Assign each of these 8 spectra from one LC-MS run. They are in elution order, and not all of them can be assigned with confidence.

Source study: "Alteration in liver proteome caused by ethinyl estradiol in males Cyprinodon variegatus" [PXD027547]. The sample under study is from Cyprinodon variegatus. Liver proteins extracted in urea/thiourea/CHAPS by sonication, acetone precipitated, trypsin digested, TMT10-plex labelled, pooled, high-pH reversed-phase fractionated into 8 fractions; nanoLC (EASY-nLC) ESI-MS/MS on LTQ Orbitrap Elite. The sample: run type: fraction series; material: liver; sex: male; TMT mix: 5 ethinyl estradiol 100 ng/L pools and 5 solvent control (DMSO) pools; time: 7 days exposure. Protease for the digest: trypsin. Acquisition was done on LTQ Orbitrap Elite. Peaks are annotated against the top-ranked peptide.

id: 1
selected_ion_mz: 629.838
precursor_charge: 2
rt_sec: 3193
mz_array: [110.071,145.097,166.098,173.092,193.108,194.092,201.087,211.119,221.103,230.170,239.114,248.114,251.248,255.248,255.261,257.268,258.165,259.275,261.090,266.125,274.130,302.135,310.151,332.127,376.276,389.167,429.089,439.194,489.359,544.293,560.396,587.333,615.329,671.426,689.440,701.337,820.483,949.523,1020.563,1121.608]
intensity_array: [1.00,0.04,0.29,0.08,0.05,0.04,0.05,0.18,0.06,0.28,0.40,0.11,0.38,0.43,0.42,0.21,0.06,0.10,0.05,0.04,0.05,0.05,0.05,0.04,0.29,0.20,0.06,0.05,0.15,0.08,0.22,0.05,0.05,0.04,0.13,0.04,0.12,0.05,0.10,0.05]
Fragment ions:
- 110.071: immonium H
- 145.097: TA-CO internal
- 173.092: TA internal
- 201.087: AE internal
- 211.119: a2
- 221.103: b2-H2O
- 230.170: whole tag
- 239.114: b2
- 261.090: EM internal
- 302.135: TAE internal
- 310.151: b3
- 332.127: AEM internal
- 376.276: y1
- 439.194: b4
- 489.359: y2
- 560.396: y3
- 671.426: y4-H2O
- 689.440: y4
- 820.483: y5
- 949.523: y6
- 1020.563: y7
- 1121.608: y8
Match: HTAEMEALK(+229.16)
Posterior probability: 0.99
Share of listed intensity explained: 57%
Bond coverage: 8 of 8

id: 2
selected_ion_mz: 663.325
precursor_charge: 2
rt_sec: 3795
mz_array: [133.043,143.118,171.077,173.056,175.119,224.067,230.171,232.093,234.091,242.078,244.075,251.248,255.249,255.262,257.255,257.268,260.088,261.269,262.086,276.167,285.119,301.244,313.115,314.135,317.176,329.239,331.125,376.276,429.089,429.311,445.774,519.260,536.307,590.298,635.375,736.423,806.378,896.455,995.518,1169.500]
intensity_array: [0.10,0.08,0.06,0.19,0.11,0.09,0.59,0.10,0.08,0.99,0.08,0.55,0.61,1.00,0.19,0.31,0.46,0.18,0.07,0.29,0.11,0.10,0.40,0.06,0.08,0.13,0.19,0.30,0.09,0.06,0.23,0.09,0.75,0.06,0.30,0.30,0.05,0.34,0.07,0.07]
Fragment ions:
- 133.043: immonium C(cam)
- 173.056: b2
- 230.171: whole tag
- 232.093: a3
- 234.091: C(+57.02)T-CO internal
- 242.078: b3-H2O
- 244.075: C(+57.02)T-H2O internal
- 260.088: b3
- 262.086: C(+57.02)T internal
- 313.115: b4-H2O
- 331.125: b4
- 376.276: y1
- 536.307: y2
- 635.375: y3
- 736.423: y4
- 896.455: y5
- 995.518: y6
Match: DGSAVC(+57.02)TVC(+57.02)K(+229.16)
Posterior probability: 0.99
Share of listed intensity explained: 54%
Bond coverage: 8 of 9

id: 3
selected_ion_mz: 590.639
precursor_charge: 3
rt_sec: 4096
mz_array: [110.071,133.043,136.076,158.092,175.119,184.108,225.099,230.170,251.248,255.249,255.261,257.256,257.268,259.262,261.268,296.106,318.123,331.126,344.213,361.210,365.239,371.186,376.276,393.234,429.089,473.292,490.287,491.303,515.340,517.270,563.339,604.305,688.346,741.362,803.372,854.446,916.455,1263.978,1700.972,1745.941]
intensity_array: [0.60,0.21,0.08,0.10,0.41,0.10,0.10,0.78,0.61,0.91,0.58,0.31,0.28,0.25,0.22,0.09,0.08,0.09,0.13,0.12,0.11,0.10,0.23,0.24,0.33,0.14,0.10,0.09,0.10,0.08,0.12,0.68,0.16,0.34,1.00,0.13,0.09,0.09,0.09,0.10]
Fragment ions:
- 110.071: immonium H
- 158.092: y1-NH3
- 175.119: y1
- 230.170: whole tag
- 331.126: SEN internal
- 344.213: b1
- 371.186: y6++
- 517.270: y4
- 604.305: y5
- 688.346: b4
- 741.362: y6
- 803.372: b5
- 854.446: y7
- 916.455: b6
Match: (+229.16)-NTQN(+0.98)DLLHSENVR
Posterior probability: 0.95
Share of listed intensity explained: 45%
Bond coverage: 8 of 12

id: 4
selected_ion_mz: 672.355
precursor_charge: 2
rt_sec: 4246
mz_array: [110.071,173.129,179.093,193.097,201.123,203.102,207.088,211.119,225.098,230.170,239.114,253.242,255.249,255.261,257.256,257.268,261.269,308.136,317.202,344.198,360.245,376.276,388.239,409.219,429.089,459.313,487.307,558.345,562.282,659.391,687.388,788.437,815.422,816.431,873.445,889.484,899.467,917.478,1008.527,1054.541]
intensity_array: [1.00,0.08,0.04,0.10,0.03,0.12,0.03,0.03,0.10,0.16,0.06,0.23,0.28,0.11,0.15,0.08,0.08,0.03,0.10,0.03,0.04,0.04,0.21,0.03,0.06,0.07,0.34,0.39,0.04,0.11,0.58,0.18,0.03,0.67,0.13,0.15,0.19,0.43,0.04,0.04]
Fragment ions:
- 110.071: immonium H
- 173.129: SL-CO internal
- 201.123: SL internal
- 207.088: HS-H2O internal
- 211.119: TH-CO internal
- 225.098: HS internal
- 230.170: whole tag
- 239.114: TH internal
- 317.202: b1
- 360.245: a2
- 388.239: b2
- 409.219: y4-H2O
- 459.313: a3
- 487.307: b3
- 558.345: b4
- 562.282: b9-H2O++
- 659.391: a5
- 687.388: b5
- 788.437: a6
- 816.431: b6
- 889.484: a7
- 899.467: b7-H2O
- 917.478: b7
- 1054.541: b8
Match: (+229.16)-SAVAEETHSLA
Posterior probability: 0.99
Share of listed intensity explained: 77%
Bond coverage: 8 of 10

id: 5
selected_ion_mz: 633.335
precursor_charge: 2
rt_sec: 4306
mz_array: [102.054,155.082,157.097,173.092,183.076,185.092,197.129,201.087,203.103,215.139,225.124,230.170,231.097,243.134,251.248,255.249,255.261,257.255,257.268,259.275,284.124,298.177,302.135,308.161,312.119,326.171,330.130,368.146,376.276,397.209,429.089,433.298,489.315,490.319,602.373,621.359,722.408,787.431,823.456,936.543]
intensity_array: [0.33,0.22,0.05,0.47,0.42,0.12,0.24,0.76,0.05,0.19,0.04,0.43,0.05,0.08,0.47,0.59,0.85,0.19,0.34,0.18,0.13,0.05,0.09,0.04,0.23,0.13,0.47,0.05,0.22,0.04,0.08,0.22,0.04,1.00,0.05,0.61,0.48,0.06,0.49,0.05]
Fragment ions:
- 102.054: a1
- 173.092: a2
- 183.076: b2-H2O
- 185.092: TT-H2O internal
- 197.129: IT-H2O internal
- 201.087: b2
- 203.103: TT internal
- 215.139: IT internal
- 225.124: EI-H2O internal
- 230.170: whole tag
- 243.134: EI internal
- 302.135: a3
- 312.119: b3-H2O
- 330.130: b3
- 376.276: y1
- 433.298: y2
- 490.319: y3
- 621.359: y4
- 722.408: y5
- 823.456: y6
- 936.543: y7
Match: EAEITTMGGK(+229.16)
Posterior probability: 0.99
Share of listed intensity explained: 66%
Bond coverage: 8 of 9

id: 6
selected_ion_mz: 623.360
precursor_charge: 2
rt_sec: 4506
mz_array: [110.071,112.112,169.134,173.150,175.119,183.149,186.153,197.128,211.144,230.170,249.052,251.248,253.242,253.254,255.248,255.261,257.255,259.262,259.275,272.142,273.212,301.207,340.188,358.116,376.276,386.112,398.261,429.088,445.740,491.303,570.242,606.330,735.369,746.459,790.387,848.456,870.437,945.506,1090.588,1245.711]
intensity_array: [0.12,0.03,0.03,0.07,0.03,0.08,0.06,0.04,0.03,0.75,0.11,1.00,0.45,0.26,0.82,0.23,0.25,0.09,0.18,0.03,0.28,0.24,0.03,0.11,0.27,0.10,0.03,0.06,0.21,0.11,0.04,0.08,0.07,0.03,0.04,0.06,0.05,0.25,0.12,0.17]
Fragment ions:
- 230.170: whole tag
- 273.212: a1
- 301.207: b1
- 340.188: PLE internal
- 376.276: y1
- 398.261: b2
- 491.303: y2
- 570.242: PLEDD internal
- 606.330: y3
- 735.369: y4
- 848.456: y5
- 870.437: b6
- 945.506: y6
- 1245.711: parent
Match: (+229.16)-APLEDDK(+229.16)
Posterior probability: 0.99
Share of listed intensity explained: 34%
Bond coverage: 6 of 6

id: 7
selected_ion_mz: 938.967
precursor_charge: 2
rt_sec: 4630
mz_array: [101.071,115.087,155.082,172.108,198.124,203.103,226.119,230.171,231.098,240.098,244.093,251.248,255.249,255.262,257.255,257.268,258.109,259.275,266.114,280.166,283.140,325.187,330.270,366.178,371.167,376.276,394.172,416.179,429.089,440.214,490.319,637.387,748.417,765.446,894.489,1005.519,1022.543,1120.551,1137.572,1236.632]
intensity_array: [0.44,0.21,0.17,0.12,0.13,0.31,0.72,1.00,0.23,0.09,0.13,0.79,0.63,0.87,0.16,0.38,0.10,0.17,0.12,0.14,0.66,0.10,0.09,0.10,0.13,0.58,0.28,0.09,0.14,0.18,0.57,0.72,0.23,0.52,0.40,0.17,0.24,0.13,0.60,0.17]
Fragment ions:
- 101.071: immonium Q
- 203.103: a2
- 230.171: whole tag
- 231.098: b2
- 283.140: QGP internal
- 325.187: PQV internal
- 376.276: y1
- 416.179: b4
- 440.214: PQVD internal
- 490.319: y2
- 637.387: y3
- 748.417: y4-NH3
- 765.446: y4
- 894.489: y5
- 1005.519: y6-NH3
- 1022.543: y6
- 1120.551: y7-NH3
- 1137.572: y7
- 1236.632: y8
Match: TEQGPQVDQEQFNK(+229.16)
Posterior probability: 0.99
Share of listed intensity explained: 56%
Bond coverage: 10 of 13

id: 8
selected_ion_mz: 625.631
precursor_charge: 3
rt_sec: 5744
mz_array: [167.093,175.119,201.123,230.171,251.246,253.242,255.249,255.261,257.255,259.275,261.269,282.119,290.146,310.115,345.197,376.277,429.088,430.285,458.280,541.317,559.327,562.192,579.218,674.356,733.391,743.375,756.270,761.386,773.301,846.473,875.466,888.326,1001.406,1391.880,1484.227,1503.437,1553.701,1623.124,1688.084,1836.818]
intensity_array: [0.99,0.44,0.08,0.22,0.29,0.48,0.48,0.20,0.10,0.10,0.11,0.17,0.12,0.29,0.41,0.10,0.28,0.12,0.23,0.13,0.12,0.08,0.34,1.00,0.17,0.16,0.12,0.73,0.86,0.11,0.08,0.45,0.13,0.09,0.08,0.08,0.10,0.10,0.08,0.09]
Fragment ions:
- 175.119: y1
- 201.123: SL internal
- 230.171: whole tag
- 282.119: DH(+57.02)-CO internal
- 290.146: y2
- 310.115: DH(+57.02) internal
- 345.197: b1
- 430.285: a2
- 458.280: b2
- 541.317: b3-H2O
- 559.327: b3
- 562.192: y4-NH3
- 579.218: y4
- 674.356: b4
- 733.391: a5
- 743.375: b5-H2O
- 756.270: y5-NH3
- 761.386: b5
- 773.301: y5
- 888.326: y6
- 1001.406: y7
Match: (+229.16)-DITDSLIDH(+57.02)C(+57.02)EDR
Posterior probability: 0.75